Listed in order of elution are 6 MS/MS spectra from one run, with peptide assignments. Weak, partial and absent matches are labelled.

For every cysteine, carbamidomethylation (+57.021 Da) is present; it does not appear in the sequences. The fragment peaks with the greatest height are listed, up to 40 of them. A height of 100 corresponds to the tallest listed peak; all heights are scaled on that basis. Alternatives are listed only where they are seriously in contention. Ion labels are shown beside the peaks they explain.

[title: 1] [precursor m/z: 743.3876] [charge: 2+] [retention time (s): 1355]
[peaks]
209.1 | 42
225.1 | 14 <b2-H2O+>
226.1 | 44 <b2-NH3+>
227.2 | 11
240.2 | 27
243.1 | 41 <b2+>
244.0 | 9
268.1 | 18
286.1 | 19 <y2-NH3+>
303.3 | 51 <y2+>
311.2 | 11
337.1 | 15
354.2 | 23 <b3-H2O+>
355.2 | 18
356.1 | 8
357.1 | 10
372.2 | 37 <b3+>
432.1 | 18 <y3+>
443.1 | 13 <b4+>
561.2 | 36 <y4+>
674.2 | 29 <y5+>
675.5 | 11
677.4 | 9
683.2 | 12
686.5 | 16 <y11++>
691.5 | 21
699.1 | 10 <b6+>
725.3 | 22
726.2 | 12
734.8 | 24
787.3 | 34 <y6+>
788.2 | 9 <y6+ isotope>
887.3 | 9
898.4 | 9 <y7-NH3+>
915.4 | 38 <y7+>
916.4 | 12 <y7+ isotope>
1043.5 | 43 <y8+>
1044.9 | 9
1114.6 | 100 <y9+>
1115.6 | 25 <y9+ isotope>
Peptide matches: {"NKEAQQLIEEQR": "99%"}

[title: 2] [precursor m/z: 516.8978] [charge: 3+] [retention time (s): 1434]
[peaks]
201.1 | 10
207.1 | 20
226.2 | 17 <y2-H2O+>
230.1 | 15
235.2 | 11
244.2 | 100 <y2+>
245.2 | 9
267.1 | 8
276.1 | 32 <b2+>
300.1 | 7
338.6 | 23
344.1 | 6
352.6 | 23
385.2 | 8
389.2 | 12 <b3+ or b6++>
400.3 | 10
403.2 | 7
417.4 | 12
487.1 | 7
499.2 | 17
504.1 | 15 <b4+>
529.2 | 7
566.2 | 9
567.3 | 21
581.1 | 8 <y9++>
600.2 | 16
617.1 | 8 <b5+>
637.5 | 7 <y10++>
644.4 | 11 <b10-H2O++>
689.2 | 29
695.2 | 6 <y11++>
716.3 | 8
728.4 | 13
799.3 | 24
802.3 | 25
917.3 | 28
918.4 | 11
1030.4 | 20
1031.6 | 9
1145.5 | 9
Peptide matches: {"CDLDICEQRDPK": "99%"}

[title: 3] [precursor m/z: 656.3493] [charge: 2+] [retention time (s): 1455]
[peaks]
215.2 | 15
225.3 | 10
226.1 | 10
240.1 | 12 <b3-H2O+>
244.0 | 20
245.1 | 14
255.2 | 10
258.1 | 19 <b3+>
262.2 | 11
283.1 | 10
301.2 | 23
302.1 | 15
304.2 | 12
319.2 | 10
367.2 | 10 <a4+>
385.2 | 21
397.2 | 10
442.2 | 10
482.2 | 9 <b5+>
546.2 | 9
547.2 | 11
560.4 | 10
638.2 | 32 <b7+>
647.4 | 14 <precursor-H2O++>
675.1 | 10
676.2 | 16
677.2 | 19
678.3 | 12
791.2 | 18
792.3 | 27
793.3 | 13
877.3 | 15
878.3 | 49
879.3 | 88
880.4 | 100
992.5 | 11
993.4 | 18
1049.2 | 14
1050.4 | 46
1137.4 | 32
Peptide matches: {"AADHSGVILTAEK": "90%"}

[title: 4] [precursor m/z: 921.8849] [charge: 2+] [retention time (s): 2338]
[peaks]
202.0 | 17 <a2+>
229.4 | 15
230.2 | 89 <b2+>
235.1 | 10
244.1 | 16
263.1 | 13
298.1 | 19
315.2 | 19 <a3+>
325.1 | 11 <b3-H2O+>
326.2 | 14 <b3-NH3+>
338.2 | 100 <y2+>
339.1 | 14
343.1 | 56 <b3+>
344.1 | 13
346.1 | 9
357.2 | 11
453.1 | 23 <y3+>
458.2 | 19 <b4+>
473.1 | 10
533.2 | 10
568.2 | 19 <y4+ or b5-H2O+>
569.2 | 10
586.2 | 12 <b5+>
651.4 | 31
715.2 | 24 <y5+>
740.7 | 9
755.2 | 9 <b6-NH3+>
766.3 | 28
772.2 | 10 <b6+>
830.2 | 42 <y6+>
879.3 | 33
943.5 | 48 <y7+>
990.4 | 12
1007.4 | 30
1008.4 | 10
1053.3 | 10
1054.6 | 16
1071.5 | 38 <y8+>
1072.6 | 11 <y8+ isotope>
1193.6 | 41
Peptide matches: {"NDIDQWQLDM(ox)DDYR": "99%"}

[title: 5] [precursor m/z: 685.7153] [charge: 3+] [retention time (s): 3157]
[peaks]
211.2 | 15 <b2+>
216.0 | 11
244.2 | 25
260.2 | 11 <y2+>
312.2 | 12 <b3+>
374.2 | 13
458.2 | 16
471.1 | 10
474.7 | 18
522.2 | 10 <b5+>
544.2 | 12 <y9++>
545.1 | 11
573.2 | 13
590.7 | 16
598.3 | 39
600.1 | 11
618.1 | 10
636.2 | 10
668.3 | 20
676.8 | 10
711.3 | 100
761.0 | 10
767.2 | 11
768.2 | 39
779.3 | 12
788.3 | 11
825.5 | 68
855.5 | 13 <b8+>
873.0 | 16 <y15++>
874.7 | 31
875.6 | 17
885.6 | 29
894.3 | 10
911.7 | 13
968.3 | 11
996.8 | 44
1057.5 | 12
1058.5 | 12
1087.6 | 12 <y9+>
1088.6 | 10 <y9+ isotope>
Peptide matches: {"IPTPIYIGIGNEYNHLLK": "90%"}

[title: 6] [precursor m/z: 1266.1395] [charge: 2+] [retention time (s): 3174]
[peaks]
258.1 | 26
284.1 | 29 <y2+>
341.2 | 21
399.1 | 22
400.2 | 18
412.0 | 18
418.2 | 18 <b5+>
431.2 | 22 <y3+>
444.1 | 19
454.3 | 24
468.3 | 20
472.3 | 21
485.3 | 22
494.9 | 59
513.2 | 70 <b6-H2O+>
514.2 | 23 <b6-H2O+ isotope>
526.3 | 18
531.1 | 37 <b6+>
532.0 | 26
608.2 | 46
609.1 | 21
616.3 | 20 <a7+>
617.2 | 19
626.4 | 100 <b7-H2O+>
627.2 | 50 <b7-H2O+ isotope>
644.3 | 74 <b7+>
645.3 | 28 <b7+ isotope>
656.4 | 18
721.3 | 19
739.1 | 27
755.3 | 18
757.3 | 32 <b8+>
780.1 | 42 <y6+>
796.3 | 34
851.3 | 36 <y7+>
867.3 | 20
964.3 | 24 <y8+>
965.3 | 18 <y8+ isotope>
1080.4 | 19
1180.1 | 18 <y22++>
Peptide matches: {"TATGSLLIEGPVSPEDLAGYEFHK": "45%", "TATGSILIEGPVSPEDLAGYEFHK": "45%"}
These differ only by I and L, which have the same mass.

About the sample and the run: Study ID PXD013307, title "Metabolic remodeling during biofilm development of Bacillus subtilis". In terms of species, the sample is from Bacillus subtilis subsp. subtilis NCIB 3610 = ATCC 6051 = DSM 10. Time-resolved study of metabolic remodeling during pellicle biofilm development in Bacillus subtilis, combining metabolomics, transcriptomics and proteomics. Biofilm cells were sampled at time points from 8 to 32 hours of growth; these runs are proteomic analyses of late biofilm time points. Experimental condition: strain: NCIB 3610; material: pellicle biofilm cells; time: 32 h. Enzyme used for proteolysis: trypsin. Note that fragmentation was by HCD. The fragment scans are low resolution (about ±0.5 m/z).